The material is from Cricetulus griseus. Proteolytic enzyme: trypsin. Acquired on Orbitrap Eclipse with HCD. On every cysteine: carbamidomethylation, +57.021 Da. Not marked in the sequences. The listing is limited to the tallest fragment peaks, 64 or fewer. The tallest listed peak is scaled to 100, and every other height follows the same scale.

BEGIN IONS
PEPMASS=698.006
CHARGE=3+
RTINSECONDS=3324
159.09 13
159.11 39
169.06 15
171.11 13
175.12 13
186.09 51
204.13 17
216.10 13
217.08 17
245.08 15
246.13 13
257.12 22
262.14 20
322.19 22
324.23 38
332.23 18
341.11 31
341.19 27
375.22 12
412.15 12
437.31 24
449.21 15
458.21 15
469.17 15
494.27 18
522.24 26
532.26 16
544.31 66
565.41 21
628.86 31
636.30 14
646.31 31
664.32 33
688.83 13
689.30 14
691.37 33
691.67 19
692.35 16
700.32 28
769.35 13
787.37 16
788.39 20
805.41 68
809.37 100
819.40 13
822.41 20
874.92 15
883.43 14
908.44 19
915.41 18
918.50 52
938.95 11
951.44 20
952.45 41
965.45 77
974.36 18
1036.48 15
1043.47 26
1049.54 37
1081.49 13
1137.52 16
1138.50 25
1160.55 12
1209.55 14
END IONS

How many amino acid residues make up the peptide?
The peptide is 19 residues long.

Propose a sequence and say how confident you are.
TPQQSSASQQMLNFPDKGK
Conf.: almost certain, 99%

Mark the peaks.
171.11  a2
204.13  y2
332.23  y3
544.31  y5
664.32  y18+++
691.37  y6
700.32  b7
769.35  b8-H2O
787.37  b8
788.39  y7-NH3
805.41  y7
819.40  y15++
874.92  y16-NH3++
883.43  y16++
915.41  b9
918.50  y8
938.95  y17-NH3++
1043.47  b10
1049.54  y9
Likely also present: ANAGEESVM[+15.9949]NLDK [z=2] - b2 186.09, b3 257.12, y2 262.14, y3 375.22, y5 636.30, y8 951.44